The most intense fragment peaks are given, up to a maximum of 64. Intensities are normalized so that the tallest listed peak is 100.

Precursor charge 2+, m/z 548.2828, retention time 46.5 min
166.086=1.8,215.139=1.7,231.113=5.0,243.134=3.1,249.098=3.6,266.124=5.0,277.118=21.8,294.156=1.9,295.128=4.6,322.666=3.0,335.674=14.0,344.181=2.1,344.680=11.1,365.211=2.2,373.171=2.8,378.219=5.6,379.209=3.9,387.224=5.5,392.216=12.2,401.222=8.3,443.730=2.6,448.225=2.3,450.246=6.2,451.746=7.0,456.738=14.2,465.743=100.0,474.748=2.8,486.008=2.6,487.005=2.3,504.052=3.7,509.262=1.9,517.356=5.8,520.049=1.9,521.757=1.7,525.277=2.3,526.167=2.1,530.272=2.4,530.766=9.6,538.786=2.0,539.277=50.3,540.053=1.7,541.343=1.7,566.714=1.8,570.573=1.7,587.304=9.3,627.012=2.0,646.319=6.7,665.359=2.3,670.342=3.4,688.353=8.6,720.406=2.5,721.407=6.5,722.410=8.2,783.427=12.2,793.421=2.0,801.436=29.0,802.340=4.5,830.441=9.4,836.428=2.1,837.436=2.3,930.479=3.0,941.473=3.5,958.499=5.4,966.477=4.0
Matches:
#1 HQAIHTIEF (prob. 99%)
Mods: none | Molecular formula: C50H74N14O14 | Precursor mass error: +0.1 ppm | Explained intensity: 74% | Backbone bonds with an ion: 7 of 8 | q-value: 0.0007 | From protein: V-type proton ATPase 116 kDa subunit a 3 (TCIRG1, Q13488) | Location: 715-723 | Protein's organism: Homo sapiens | Neutral mass: 1094.551 Da
Identified fragments: 166.086: y1; 215.139: int. TI; 243.134: int. IE; 249.098: b2-NH3; 266.124: b2; 277.118: y2-H2O; 294.156: b5 2+; 295.128: y2; 335.674: b6-H2O 2+; 344.181: int. TIE; 344.680: b6 2+; 392.216: b7-H2O 2+; 401.222: b7 2+; 450.246: b4; 456.738: b8-H2O 2+; 465.743: b8 2+; 509.262: y4; 539.277: precursor-H2O 2+; 587.304: b5; 646.319: y5; 670.342: b6-H2O; 688.353: b6; 783.427: b7-H2O; 801.436: b7; 830.441: y7; 930.479: b8; 941.473: y8-NH3; 958.499: y8

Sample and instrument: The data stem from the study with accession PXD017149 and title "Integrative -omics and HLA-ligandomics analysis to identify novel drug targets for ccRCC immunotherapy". Source organism: Homo sapiens. Protease: none. Acquired on LTQ Orbitrap with CID.